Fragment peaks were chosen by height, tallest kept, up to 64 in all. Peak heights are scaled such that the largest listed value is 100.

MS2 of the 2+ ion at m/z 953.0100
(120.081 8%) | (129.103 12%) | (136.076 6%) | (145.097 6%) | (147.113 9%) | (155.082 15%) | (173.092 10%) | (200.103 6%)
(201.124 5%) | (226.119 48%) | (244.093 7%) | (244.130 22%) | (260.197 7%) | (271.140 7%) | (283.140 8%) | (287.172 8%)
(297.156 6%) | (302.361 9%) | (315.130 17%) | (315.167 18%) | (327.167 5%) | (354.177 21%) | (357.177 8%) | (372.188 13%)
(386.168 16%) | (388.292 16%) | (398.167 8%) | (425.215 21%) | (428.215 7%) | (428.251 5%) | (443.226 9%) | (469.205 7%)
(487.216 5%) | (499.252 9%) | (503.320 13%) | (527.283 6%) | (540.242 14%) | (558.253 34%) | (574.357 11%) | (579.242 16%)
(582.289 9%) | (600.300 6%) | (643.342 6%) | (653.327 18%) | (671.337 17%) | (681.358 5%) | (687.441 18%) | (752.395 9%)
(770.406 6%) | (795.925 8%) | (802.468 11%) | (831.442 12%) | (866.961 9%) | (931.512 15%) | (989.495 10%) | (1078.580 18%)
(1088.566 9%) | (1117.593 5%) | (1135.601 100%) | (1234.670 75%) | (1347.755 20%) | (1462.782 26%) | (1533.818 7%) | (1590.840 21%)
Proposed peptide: ATAAGADIVGFEDLADKIK
Chance of being right: 0.90
Elemental formula: C84H137N21O29
Calculated mass: 1903.9891 Da
Precursor error: +8.6 ppm
Backbone bonds with an ion: 17 of 18
Species: Legionella pneumophila
Precursor neutral mass: 1904.005 Da
Order not fixed by the main ion series: A1-T2
Interpreted peaks:
120.08  imm(F)
129.10  y_1-H2O
145.10  a_2
147.11  y_1
155.08  b_2-H2O
173.09  b_2
200.10  AAG internal
226.12  b_3-H2O
244.09  GAD internal
244.13  b_3
260.20  y_2
271.14  AAGA internal
287.17  a_4
297.16  b_4-H2O
315.13  AGAD internal
315.17  b_4
354.18  b_5-H2O
357.18  GADI internal
372.19  b_5
388.29  y_3
425.22  b_6-H2O
428.25  LADK internal
443.23  b_6
503.32  y_4
540.24  b_7-H2O
558.25  b_7
574.36  y_5
643.34  a_8
653.33  b_8-H2O
671.34  b_8
687.44  y_6
752.40  b_9-H2O
770.41  b_9
795.93  y_15++
802.47  y_7
831.44  y_16++
866.96  y_17++
931.51  y_8
1078.58  y_9
1117.59  y_10-H2O
1135.60  y_10
1234.67  y_11
1347.76  y_12
1462.78  y_13
1533.82  y_14
1590.84  y_15

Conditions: Sample origin: Legionella pneumophila. Proteins were cut into peptides with trypsin. Mass spectrometer Q Exactive, fragmentation HCD.